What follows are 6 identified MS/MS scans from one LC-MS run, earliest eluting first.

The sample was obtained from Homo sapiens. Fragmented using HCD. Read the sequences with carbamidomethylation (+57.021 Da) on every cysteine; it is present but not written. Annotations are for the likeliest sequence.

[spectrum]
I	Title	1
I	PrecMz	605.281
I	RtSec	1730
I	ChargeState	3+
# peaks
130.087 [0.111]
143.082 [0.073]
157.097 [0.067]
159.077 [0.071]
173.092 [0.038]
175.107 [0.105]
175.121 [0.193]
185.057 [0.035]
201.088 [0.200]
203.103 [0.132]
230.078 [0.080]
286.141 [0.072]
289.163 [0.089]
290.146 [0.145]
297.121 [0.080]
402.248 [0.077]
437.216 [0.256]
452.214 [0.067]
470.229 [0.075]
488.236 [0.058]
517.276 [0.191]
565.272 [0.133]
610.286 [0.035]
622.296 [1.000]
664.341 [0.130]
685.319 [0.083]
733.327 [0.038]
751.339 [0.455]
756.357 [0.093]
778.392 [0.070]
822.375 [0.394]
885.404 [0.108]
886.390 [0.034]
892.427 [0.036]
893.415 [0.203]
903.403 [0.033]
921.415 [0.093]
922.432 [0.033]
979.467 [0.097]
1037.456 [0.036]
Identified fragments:
y1 +R	175.121
y2 +D	290.146
y3 +F	437.216
y4 +Q	565.272
y5 +G	622.296
y6 +E	751.339
y7 +A	822.375
y8 +A	893.415
b2 +TT	203.103
b10	921.415
y6-H2O	733.327
b3-H2O	286.141
b5-H2O	488.236
b10-H2O	903.403
a2	175.107
internal AA	143.082
internal SA	159.077
internal AE-CO	173.092
internal AE	201.088
Best match: TTTTTSAGAEAAEGQFDR (confidence 99%)
Formula: C73H116N22O32
Intensity explained: 69%
Observed mass: 1812.821 Da

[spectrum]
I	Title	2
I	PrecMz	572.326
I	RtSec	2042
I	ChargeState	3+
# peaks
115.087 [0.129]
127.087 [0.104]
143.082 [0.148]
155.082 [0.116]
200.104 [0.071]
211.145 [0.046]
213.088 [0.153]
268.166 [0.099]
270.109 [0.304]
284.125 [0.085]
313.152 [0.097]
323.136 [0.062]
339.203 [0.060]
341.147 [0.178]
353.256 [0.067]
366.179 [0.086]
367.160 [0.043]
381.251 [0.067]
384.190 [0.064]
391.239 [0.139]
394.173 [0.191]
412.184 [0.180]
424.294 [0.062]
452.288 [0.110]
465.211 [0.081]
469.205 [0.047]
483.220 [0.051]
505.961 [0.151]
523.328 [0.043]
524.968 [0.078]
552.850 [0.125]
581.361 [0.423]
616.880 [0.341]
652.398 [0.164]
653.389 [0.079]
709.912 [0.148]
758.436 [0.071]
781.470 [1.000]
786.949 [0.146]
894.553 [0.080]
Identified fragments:
y7	781.470
y7++	391.239
y8 +L	894.553
y10++ +PL	552.850
y11++ +G	581.361
y12++ +A	616.880
y13++ +A	652.398
y14++ +D	709.912
y15++ +P	758.436
y15+++	505.961
y16++ +G	786.949
y16+++	524.968
b2 +AA	143.082
b3 +G	200.104
b5 +PD	412.184
b6 +A	483.220
b5-H2O	394.173
b6-H2O	465.211
a2	115.087
a5	384.190
internal GP-CO	127.087
internal GP	155.082
internal PL	211.145
internal PD	213.088
internal GPL	268.166
internal GPD	270.109
internal PDA	284.125
internal AGPL	339.203
internal AGPD	341.147
internal GPLL	381.251
Best match: AAGPDAAGPLLPGRPQVK (confidence 99%)
Formula: C76H127N23O22
Intensity explained: 88%
Observed mass: 1713.956 Da

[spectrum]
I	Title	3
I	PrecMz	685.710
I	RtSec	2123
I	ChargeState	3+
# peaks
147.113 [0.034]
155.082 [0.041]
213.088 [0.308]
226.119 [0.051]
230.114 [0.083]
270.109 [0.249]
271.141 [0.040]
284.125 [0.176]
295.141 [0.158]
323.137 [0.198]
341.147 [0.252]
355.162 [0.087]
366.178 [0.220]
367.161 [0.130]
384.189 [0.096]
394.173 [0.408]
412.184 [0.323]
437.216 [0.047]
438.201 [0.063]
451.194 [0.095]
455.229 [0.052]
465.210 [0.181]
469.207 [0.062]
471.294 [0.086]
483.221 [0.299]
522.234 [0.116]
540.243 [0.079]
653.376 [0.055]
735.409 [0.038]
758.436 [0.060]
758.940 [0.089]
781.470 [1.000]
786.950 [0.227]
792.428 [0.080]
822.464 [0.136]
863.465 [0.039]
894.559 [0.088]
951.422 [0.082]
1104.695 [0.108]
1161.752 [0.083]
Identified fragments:
y1 +K	147.113
y4 +PQV	471.294
y7 +PGR	781.470
y8 +L	894.559
y10 +PL	1104.695
y15++	758.436
y16++ +G	786.950
y17++ +A	822.464
b3 +AGP	226.119
b4 +D	341.147
b5 +A	412.184
b6 +A	483.221
b7 +G	540.243
b12	951.422
b4-H2O	323.137
b5-H2O	394.173
b6-H2O	465.210
b7-H2O	522.234
a5	384.189
a6	455.229
internal GP	155.082
internal PD	213.088
internal GPD	270.109
internal PDA	284.125
internal PDAA	355.162
y15++ isotope	758.940
Best match: AGPDAAGPDAAGPLLPGRPQVK (confidence 90%)
Formula: C90H147N27O28
Intensity explained: 80%
Observed mass: 2054.108 Da

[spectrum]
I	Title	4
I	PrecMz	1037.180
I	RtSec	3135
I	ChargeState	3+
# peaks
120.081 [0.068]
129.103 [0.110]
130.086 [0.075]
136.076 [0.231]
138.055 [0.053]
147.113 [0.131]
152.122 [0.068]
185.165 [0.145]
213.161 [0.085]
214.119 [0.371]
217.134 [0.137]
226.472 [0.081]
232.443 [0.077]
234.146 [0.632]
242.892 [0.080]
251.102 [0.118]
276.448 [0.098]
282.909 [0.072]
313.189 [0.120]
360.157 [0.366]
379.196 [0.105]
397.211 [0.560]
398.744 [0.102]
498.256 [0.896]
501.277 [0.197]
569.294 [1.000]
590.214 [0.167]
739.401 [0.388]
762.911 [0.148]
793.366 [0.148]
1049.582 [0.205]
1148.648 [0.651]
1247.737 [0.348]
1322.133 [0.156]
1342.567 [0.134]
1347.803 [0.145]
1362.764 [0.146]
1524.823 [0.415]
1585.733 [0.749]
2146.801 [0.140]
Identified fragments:
y1 +K	147.113
y2 +S	234.146
y3 +Y	397.211
y4 +T	498.256
y5 +A	569.294
y7 +GL	739.401
y14++	793.366
b2 +VL	213.161
b11	1049.582
b12 +V	1148.648
b15 +VNY	1524.823
b15++	762.911
y1-H2O	129.103
y1-NH3	130.086
y3-H2O	379.196
a2	185.165
internal VN	214.119
internal YS	251.102
internal VVN	313.189
internal PFD	360.157
internal PFDDD	590.214
immonium F	120.081
immonium Y	136.076
Best match: VLSANLHGGSLVVNYPFDDDEQGLATYSK (confidence 90%)
Formula: C138H209N35O47
Intensity explained: 72%
Observed mass: 3108.518 Da

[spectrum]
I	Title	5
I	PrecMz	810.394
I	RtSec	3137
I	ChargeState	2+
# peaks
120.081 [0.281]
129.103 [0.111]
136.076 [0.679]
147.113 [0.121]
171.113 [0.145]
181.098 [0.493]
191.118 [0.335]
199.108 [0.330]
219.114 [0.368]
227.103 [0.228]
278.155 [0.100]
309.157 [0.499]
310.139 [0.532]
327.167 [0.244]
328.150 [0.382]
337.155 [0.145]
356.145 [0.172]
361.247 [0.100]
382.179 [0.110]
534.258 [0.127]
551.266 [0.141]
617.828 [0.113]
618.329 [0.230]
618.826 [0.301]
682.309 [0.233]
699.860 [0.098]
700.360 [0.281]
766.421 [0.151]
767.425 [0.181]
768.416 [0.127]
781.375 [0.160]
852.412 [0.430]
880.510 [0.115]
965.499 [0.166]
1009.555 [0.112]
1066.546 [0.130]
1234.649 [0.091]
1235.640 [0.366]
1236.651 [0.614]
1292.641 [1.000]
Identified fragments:
y1 +K	147.113
y2 +M	278.155
y4 +SW	551.266
y5 +M	682.309
y6 +V	781.375
y7 +A	852.412
y8 +I	965.499
y9 +T	1066.546
y11 +PE	1292.641
b2 +PT	199.108
b3 +Q[Deamidated]	328.150
y1-H2O	129.103
b2-H2O	181.098
b3-H2O	310.139
a2	171.113
internal Q[Deamidated]P	227.103
internal Q[Deamidated]PE	356.145
Best match: PTQ[Deamidated]PETIAVMSWMK (confidence 90%); else PTQPETIAVMSWMK via the M+1 peak (confidence 10%)
The extra dalton could be deamidation or an isotope peak.
Formula: C72H114N16O22S2
Intensity explained: 46%
Observed mass: 1618.773 Da

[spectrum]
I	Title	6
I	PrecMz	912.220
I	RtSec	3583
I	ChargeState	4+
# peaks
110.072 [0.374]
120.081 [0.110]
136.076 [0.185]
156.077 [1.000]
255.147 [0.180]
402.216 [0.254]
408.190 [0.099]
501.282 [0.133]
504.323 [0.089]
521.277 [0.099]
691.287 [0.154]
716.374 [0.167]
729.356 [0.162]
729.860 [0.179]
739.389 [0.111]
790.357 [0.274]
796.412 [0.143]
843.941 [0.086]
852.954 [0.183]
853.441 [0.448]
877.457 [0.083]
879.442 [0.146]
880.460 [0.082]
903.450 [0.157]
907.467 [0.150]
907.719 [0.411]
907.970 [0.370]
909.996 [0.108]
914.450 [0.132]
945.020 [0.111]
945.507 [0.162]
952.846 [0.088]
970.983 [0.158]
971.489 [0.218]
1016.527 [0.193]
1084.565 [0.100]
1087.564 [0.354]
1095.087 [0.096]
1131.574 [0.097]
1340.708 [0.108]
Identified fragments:
y1 +H	156.077
y2 +V	255.147
y3 +F	402.216
y4 +V	501.282
y6 +SQ	716.374
y7 +H	853.441
y12++	729.356
y16++	914.450
y17++ +I	970.983
y19++ +NI	1084.565
b6	691.287
b7 +V	790.357
b8 +L	903.450
b9 +L	1016.527
b10 +A	1087.564
b13 +PGV	1340.708
b14++ +H	739.389
b15++ +N	796.412
b16++ +I	852.954
b18++ +IA	945.020
b16-H2O++	843.941
parent-H2O++++	907.467
parent-NH3++++	907.719
immonium H	110.072
immonium F	120.081
immonium Y	136.076
y12++ isotope	729.860
parent-NH3++++ isotope	907.970
y17++ isotope	971.489
Best match: EGGYFHVLLAPGVHNIIAIADGYQQQHSQVFVH via the M+1 peak (confidence 90%)
Formula: C168H246N46O46
Intensity explained: 85%
Observed mass: 3644.851 Da (M+1 peak)